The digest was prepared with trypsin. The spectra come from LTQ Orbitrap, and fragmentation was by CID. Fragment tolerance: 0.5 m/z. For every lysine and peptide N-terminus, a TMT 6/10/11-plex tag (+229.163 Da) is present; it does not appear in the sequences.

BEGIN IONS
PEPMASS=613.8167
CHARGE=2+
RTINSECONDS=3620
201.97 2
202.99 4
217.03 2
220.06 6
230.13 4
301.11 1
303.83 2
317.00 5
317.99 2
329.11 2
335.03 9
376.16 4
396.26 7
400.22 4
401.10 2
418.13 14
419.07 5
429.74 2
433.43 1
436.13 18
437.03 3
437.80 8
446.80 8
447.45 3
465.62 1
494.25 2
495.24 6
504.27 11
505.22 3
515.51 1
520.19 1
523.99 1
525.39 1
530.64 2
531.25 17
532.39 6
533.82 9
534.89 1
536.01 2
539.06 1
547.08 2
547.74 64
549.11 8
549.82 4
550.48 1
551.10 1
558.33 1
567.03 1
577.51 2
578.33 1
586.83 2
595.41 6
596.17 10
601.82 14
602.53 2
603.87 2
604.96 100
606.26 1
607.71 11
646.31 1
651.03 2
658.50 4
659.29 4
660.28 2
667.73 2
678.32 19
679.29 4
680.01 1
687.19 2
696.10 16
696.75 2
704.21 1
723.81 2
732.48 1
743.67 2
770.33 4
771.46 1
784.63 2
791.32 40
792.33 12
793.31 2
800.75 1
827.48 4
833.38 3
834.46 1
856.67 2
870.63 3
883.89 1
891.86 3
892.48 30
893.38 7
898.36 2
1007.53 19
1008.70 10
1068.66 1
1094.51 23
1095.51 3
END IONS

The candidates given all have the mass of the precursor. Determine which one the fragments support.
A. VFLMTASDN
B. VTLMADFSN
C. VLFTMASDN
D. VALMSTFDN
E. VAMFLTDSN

E = VAMFLTDSN.

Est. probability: 99%
Matched peaks:
- y2, 220.06
- y3, 335.03
- y4, 436.13
- y5, 549.11
- y6, 696.10
- y8, 898.36
- b1, 329.11
- b2, 400.22
- b3, 531.25
- b4, 678.32
- b5, 791.32
- b6, 892.48
- b7, 1007.53
- b8, 1094.51
- y2-NH3, 202.99
- y3-H2O, 317.00
- y4-H2O, 418.13
- parent-H2O 2+, 604.96
- y4 13C, 437.03
- b3 13C, 532.39
- b5 13C, 792.33
- b6 13C, 893.38
- b7 13C, 1008.70
- b8 13C, 1095.51